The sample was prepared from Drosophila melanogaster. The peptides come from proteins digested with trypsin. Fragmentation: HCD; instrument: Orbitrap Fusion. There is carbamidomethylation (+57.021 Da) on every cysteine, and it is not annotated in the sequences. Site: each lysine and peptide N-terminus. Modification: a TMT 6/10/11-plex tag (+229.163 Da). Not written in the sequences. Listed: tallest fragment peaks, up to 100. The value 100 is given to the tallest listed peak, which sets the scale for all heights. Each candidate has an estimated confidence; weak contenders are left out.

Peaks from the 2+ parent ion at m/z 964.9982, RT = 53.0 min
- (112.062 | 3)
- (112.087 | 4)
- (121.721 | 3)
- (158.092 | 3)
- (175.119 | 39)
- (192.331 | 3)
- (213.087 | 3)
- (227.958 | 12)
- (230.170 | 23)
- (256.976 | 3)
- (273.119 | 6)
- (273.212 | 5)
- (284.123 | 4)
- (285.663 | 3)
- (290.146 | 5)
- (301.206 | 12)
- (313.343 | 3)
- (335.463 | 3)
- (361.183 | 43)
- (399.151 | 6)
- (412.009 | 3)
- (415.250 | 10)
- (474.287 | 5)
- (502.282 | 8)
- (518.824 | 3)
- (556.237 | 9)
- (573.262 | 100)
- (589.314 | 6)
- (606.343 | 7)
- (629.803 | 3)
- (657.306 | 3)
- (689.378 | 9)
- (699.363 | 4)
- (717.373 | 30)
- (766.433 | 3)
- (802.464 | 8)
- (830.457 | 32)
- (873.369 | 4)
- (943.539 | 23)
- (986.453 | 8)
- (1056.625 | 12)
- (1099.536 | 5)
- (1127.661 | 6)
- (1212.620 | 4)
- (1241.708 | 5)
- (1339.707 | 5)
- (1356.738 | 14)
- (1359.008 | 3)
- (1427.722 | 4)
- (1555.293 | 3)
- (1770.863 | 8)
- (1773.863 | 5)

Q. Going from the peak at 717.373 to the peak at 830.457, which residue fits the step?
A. Observed difference: 113.084. Matching residue: leucine or isoleucine (L/I). Residue mass: 113.084.

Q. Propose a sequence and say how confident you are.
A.
1) ANSSQIILANDPDADR - 0.99

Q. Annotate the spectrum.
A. 112.09 = R-NH3 immonium, 158.09 = y1-NH3, 175.12 = y1, 213.09 = internal DP, 230.17 = intact tag, 273.12 = y2-NH3, 273.21 = a1, 284.12 = internal PDA, 290.15 = y2, 301.21 = b1, 361.18 = y3, 399.15 = internal DPDA, 415.25 = b2, 474.29 = a3, 502.28 = b3, 556.24 = y5-NH3, 573.26 = y5, 589.31 = b4, 689.38 = a5, 699.36 = b5-H2O, 717.37 = b5, 802.46 = a6, 830.46 = b6, 873.37 = y8, 943.54 = b7, 986.45 = y9, 1056.63 = b8, 1099.54 = y10, 1127.66 = b9, 1212.62 = y11, 1241.71 = b10, 1339.71 = b11-NH3, 1356.74 = b11, 1427.72 = y13

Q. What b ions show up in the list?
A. b1, b2, b3, b4, b5, b6, b7, b8, b9, b10 and b11.